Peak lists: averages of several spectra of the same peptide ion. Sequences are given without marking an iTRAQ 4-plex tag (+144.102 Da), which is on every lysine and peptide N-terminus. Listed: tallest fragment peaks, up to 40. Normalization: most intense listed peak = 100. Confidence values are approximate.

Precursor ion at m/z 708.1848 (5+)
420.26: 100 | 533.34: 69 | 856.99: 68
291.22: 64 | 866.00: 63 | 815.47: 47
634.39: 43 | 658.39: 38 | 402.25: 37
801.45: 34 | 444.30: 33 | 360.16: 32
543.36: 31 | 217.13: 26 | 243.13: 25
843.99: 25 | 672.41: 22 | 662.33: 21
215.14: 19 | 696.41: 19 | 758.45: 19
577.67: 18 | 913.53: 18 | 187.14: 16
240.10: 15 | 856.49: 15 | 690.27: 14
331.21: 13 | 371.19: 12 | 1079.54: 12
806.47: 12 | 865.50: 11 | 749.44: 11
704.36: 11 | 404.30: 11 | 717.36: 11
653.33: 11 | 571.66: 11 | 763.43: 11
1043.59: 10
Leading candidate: VSIVEEIEKVTNTILEQPFDSNETIEK
Probability correct: 99%
Lower-ranked matches: none
Monoisotopic mass: 3535.8874 Da
Backbone bonds with an ion: 16 of 26
Order not shown by the fragments: V1-S2, I7-K9, V10-T11, I14-Q17, P18-F19, D20-N22
Peak assignments: 291.22 y(1), 420.26 y(2), 533.34 y(3), 634.39 y(4), 763.43 y(5), 1079.54 y(8), 662.33 y(10)²⁺, 331.21 b(2), 444.30 b(3), 543.36 b(4), 672.41 b(5), 801.45 b(6), 658.39 b(9)²⁺, 758.45 b(11)²⁺, 815.47 b(12)²⁺, 866.00 b(13)²⁺, 402.25 y(2)-H2O, 653.33 y(10)-H2O²⁺, 717.36 y(11)-H2O²⁺, 749.44 b(11)-H2O²⁺, 806.47 b(12)-H2O²⁺, 856.99 b(13)-H2O²⁺, 913.53 b(14)-H2O²⁺, 187.14 int TI-CO, 215.14 int TI, 243.13 int EI, 360.16 int PFD, 371.19 int LEQ, 690.27 int PFDSNE

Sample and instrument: The biological source of the sample is Plasmodium falciparum. The fragmentation method was HCD.